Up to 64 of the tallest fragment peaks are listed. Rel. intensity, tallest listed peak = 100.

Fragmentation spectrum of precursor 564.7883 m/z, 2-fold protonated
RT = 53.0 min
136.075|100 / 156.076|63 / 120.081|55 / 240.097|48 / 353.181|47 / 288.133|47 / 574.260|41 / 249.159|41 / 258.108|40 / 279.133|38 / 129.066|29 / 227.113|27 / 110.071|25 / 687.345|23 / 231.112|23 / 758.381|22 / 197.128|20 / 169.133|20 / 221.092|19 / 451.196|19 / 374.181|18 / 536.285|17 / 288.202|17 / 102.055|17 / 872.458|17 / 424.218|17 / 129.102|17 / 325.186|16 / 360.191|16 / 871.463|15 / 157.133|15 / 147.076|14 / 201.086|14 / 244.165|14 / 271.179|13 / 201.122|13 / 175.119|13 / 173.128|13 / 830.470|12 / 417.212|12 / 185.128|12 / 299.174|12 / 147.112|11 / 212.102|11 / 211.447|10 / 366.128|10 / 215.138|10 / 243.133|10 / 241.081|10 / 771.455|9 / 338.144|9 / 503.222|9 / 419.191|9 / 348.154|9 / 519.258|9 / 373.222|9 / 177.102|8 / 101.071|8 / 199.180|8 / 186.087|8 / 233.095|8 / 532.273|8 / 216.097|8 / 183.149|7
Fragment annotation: 156.076 [y1 +H] | 227.113 [y2 +A] | 374.181 [y3 +F] | 503.222 [y4 +E] | 574.260 [y5 +A] | 687.345 [y6 +I] | 758.381 [y7 +A] | 871.463 [y8 +L] | 258.108 [b2 +EQ] | 240.097 [b2-H2O] | 241.081 [b2-NH3] | 353.181 [b3-H2O] | 424.218 [b4-H2O] | 102.055 [a1] | 348.154 [int AEF] | 419.191 [int AEFA] | 101.071 [immonium Q] | 110.071 [immonium H] | 120.081 [immonium F]
Possible peptides: {"EQLAIAEFAH": 0.99}
Theoretical neutral mass: 1127.5611 Da; Mass error: +0.8 ppm; Intensity explained: 40%; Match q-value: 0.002; Source protein: T-complex protein 1 subunit alpha (LOC116288248, A0A6P8H3E5)

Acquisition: Derived from Actinia fragacea. Cleaved with trypsin. The mass spectrometer used for acquisition was Q Exactive HF.